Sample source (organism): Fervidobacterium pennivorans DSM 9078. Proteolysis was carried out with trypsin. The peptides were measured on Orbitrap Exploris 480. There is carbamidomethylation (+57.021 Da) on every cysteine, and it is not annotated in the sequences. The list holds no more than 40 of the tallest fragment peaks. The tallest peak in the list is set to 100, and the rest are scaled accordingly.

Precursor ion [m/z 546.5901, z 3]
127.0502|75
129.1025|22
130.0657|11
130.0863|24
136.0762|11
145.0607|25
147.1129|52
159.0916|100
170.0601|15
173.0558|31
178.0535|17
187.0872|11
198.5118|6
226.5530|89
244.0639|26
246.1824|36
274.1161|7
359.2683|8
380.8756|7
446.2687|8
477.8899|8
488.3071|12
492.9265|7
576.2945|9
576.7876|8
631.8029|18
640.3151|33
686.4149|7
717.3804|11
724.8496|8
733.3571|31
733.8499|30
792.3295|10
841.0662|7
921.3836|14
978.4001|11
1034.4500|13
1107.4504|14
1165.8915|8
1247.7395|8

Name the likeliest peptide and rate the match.
GDWQRYDNDEIVK 99%

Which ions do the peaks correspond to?
129.1025 -> y1-H2O; 130.0863 -> y1-NH3; 136.0762 -> Imm-Y; 145.0607 -> a2; 147.1129 -> y1; 159.0916 -> Imm-W; 173.0558 -> b2; 246.1824 -> y2; 359.2683 -> y3; 488.3071 -> y4; 576.2945 -> y9^2; 631.8029 -> y10-NH3^2; 640.3151 -> y10^2; 717.3804 -> y6; 724.8496 -> y11-NH3^2; 733.3571 -> y11^2; 921.3836 -> b7

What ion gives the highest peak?
m/z 159.0916 corresponds to Imm-W, i.e. the immonium ion of tryptophan.

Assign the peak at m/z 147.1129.
m/z 147.1129, ion y1, the last residue (K), charge 1+.